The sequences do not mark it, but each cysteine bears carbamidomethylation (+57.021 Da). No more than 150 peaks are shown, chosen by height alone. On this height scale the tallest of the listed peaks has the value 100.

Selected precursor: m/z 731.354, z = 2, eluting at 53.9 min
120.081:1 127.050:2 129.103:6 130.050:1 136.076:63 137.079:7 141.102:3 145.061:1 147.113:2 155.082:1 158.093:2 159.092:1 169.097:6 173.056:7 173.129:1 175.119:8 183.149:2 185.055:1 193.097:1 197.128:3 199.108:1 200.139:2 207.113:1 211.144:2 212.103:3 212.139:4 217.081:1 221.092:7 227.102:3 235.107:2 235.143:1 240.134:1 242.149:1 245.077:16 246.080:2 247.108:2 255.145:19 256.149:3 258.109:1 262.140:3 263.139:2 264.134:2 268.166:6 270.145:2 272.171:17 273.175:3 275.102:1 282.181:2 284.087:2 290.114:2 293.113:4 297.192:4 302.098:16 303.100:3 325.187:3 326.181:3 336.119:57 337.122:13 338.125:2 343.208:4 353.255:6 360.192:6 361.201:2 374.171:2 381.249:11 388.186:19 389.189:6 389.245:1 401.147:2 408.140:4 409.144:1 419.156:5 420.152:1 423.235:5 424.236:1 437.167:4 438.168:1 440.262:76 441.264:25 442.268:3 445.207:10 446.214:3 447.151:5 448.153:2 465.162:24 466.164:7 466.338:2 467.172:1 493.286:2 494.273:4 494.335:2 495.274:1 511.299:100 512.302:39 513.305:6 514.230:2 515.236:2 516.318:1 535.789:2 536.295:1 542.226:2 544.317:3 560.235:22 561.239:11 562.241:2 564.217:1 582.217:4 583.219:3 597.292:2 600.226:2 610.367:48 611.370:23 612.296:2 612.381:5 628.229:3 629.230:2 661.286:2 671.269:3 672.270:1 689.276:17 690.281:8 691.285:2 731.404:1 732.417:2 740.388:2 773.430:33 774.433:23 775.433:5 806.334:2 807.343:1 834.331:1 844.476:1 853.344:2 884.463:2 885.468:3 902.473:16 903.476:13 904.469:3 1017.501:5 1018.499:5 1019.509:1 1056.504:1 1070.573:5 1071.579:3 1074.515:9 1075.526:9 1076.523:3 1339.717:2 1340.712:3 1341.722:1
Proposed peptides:
* [Gln->pyro-Glu]-QLYGDEYVAPAPR | 99%
Mods: cyclisation to pyroglutamate on the N-terminus
Chemical formula: C67H96N16O21
Theoretical neutral mass: 1460.6936 Da
Matched intensity: 85%
Bond coverage: 10 of 12
Organism: Mycobacterium tuberculosis
Measured neutral mass: 1460.693 Da
Order not shown by the fragments: Q1-Y3
Fragment ions: 175.12 y1; 272.17 y2; 343.21 y3; 440.26 y4; 511.30 y5; 610.37 y6; 773.43 y7; 902.47 y8; 1017.50 y9; 1074.52 y10; 388.19 b3; 445.21 b4; 560.24 b5; 689.28 b6; 158.09 y1-NH3; 255.15 y2-NH3; 326.18 y3-NH3; 423.24 y4-NH3; 494.27 y5-NH3; 884.46 y8-H2O; 1056.50 y10-H2O; 207.11 b2-H2O; 542.23 b5-H2O; 671.27 b6-H2O; 834.33 b7-H2O; 197.13 a2; 360.19 a3; 661.29 a6; 141.10 internal AP-CO; 145.06 internal GD-CO; 169.10 internal AP; 173.06 internal GD; 193.10 internal YG-CO; 217.08 internal DE-CO; 221.09 internal YG; 235.14 internal YV-CO; 240.13 internal APA; 245.08 internal DE; 263.14 internal YV; 268.17 internal VAP; 275.10 internal EY-H2O; 284.09 internal GDE-H2O; 293.11 internal EY; 302.10 internal GDE; 336.12 internal YGD; 408.14 internal DEY; 465.16 internal YGDE; 136.08 imm. Y; 137.08 imm. Y 13C; 246.08 internal DE 13C; 256.15 y2-NH3 13C; 273.18 y2 13C; 303.10 internal GDE 13C; 337.12 internal YGD 13C; 338.13 internal YGD 13C2; 361.20 a3 13C; 389.19 b3 13C; 409.14 internal DEY 13C; 424.24 y4-NH3 13C; 441.26 y4 13C; 442.27 y4 13C2; 446.21 b4 13C; 466.16 internal YGDE 13C; 467.17 internal YGDE 13C2; 495.27 y5-NH3 13C; 512.30 y5 13C; 513.31 y5 13C2; 561.24 b5 13C; 562.24 b5 13C2; 611.37 y6 13C; 612.38 y6 13C2; 672.27 b6-H2O 13C; 690.28 b6 13C; 691.29 b6 13C2; 774.43 y7 13C; 775.43 y7 13C2; 903.48 y8 13C; 904.47 y8 13C2; 1018.50 y9 13C; 1019.51 y9 13C2; 1075.53 y10 13C; 1076.52 y10 13C2

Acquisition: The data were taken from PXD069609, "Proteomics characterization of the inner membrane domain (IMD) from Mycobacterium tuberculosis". The sample material stems from Mycobacterium tuberculosis TBR27. Protease for the digest: trypsin. Note that the instrument was Q Exactive.